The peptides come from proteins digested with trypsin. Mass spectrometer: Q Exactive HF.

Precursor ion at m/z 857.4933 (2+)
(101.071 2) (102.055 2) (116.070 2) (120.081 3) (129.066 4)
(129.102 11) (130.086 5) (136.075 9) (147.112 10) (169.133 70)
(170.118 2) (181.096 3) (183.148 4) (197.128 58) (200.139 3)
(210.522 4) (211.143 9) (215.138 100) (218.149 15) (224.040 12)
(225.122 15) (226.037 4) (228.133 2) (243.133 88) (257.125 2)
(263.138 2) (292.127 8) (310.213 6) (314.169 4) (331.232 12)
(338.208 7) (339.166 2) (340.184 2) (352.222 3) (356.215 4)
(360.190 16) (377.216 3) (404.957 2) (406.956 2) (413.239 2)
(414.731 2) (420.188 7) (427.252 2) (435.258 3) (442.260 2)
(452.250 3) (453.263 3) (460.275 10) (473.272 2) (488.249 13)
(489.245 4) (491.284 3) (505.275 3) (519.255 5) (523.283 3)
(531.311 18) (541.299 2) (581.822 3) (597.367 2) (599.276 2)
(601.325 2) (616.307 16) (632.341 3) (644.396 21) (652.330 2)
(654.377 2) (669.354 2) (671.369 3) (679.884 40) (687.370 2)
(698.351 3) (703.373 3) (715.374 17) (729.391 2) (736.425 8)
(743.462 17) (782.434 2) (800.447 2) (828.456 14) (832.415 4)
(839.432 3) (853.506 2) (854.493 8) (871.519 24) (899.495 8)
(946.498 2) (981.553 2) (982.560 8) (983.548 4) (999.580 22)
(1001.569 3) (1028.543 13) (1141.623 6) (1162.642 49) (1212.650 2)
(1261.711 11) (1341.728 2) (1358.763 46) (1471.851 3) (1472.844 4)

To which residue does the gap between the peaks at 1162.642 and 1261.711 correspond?
Between the peaks lies a gap of 99.069, matching valine (V), for which the residue mass is 99.068.

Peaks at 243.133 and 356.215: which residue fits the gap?
Peak-to-peak difference 113.082; matches leucine or isoleucine (L/I), residue mass 113.084.

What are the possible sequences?
EILPVYQQVLAELAK
Assignment confidence: confident, 99%

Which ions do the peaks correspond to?
y1	147.112
y2	218.149
y3	331.232
y4	460.275
y5	531.311
y6	644.396
y7	743.462
y8	871.519
y9	999.580
y10	1162.642
y10²⁺	581.822
y11	1261.711
y12	1358.763
y12²⁺	679.884
y13	1471.851
y13²⁺	736.425
b2	243.133
b3	356.215
y1-H2O	129.102
y1-NH3	130.086
y2-H2O	200.139
y4-H2O	442.260
y8-H2O	853.506
y8-NH3	854.493
y9-NH3	982.560
y9-H2O²⁺	491.284
y12-NH3	1341.728
y12-NH3²⁺	671.369
b2-H2O	225.122
b3-H2O	338.208
b4-H2O	435.258
a1	102.055
a2	215.138
int PV-CO	169.133
int LP-CO	183.148
int PV	197.128
int LP	211.143
int QV	228.133
int QQ	257.125
int VY	263.138
int YQ	292.127
int LPV	310.213
int LAE	314.169
int PVY	360.190
int VLAE	413.239
int YQQ	420.188
int LAEL	427.252
int LPVY	473.272
int PVYQ	488.249
int VYQQ	519.255
int PVYQQ	616.307
int PVYQQV	715.374
Q immonium	101.071
Y immonium	136.075
y13 isotope	1472.844

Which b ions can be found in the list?
b2 and b3.

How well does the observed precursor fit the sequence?
From the calculated m/z, 857.4929, an error of +0.5 ppm follows.

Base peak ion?
Ion: a2. m/z: 215.138. Corresponds to the first 2 residues (EI), charge 1+, minus CO.